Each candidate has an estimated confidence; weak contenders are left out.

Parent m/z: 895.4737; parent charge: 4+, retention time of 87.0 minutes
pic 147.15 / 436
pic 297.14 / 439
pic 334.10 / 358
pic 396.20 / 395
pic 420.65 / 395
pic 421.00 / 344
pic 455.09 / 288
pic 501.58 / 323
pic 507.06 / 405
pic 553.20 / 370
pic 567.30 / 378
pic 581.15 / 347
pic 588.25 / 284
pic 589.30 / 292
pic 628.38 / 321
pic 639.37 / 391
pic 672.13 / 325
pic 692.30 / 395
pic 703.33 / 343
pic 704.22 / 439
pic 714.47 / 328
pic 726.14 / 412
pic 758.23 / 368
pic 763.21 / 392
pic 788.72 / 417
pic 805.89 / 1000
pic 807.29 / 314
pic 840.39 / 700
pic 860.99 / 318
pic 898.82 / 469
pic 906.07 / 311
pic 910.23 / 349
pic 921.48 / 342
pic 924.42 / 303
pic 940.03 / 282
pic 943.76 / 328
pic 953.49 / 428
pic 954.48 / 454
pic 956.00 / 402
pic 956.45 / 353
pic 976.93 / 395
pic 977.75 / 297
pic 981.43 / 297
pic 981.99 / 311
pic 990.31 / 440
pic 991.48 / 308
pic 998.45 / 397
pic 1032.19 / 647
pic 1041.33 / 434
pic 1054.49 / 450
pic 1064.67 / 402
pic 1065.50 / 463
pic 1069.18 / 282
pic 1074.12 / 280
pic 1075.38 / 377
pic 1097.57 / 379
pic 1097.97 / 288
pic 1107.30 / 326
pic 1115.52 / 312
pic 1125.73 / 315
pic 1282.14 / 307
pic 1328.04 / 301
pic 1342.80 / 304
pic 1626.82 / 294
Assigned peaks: 147.15 (y1) | 703.33 (y6) | 840.39 (y7) | 953.49 (y8) | 1125.73 (y10) | 1626.82 (y15) | 990.31 (y18 2+) | 1282.14 (y23 2+) | 943.76 (y25 3+) | 567.30 (b5) | 1115.52 (b10) | 976.93 (b17 2+) | 1069.18 (b19 2+) | 1107.30 (b30 3+) | 297.14 (a3) | 981.43 (y26 3+ or y18-H2O 2+)
Candidate peptides:
#1 LPNLEALHQVEIELSEHALTTDTAIHTDNLLK: good, 90%
Modifications: none; Calculated mass: 3577.8628 Da; Share of listed intensity explained: 25%; Backbone bonds with an ion: 13 of 31; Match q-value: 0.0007; Neutral mass: 3577.866 Da; Peptide ends: one end was not made by the enzyme; Stretches of unproven order: L1-E5, A6-L7, H8-Q9, E11-L14, S15-H17, A18-L19, T20-D22, T23-A24, T27-L30

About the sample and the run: Digestion of the proteins employed trypsin. Fragmentation mode: HCD. Fragment tolerance: 0.5 m/z.